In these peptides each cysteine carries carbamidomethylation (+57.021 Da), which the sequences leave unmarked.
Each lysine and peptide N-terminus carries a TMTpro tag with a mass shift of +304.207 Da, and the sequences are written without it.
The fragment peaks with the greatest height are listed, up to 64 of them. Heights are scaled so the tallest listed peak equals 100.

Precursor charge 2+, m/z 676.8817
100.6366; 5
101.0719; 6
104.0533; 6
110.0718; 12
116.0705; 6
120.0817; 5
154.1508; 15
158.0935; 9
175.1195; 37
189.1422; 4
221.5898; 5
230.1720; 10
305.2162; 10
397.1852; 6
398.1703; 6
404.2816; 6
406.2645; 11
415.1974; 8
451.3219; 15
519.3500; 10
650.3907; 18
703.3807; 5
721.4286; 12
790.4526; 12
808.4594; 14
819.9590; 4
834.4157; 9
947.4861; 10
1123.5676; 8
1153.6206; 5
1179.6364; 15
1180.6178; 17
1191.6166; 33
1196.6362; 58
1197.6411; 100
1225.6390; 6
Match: TIMASIQER
Probability: 99%
Chemical formula: C51[13C]7H102N14[15N]2O18S | Calculated mass: 1351.7454 Da | Mass error: +2.5 ppm | Bonds covered: 6 of 8 | Protein's organism: Mus musculus | Order not fixed by the main ion series: I6-E8
Fragment matches:
100.6366; 5 none
101.0719; 6 Imm-Q
104.0533; 6 Imm-M
110.0718; 12 none
116.0705; 6 none
120.0817; 5 none
154.1508; 15 none
158.0935; 9 y1-NH3
175.1195; 37 y1
189.1422; 4 none
221.5898; 5 none
230.1720; 10 none
305.2162; 10 tag ion
397.1852; 6 none
398.1703; 6 none
404.2816; 6 none
406.2645; 11 b1
415.1974; 8 y3-NH3
451.3219; 15 none
519.3500; 10 b2
650.3907; 18 b3
703.3807; 5 y6
721.4286; 12 b4
790.4526; 12 b5-H2O
808.4594; 14 b5
819.9590; 4 none
834.4157; 9 y7
947.4861; 10 none
1123.5676; 8 none
1153.6206; 5 none
1179.6364; 15 none
1180.6178; 17 none
1191.6166; 33 none
1196.6362; 58 none
1197.6411; 100 none
1225.6390; 6 none

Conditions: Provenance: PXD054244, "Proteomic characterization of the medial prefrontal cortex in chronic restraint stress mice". Species of origin: Mus musculus. The digest was prepared with trypsin. The mass spectrometer used for acquisition was Orbitrap Fusion Lumos.